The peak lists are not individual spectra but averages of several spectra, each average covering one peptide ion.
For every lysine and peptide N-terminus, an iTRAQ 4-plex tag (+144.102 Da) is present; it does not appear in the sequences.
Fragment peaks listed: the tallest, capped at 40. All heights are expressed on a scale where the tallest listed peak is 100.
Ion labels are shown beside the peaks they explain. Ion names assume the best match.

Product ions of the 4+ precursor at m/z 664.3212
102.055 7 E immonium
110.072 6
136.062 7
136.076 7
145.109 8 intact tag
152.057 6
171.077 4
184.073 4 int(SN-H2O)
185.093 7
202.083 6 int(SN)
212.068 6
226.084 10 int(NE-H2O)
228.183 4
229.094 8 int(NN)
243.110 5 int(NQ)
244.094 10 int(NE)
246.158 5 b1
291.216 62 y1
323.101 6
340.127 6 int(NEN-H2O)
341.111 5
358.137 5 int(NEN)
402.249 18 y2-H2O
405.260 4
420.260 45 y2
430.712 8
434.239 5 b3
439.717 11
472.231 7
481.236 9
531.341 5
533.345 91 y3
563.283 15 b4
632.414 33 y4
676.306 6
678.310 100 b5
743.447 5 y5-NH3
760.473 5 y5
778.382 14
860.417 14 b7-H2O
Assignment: TSTEDVTTSNENNENNQVLEK
Confidence: high, 90%
Modifications: only the fixed ones

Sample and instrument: Sampled organism(s): Plasmodium falciparum. The method of fragmentation was HCD.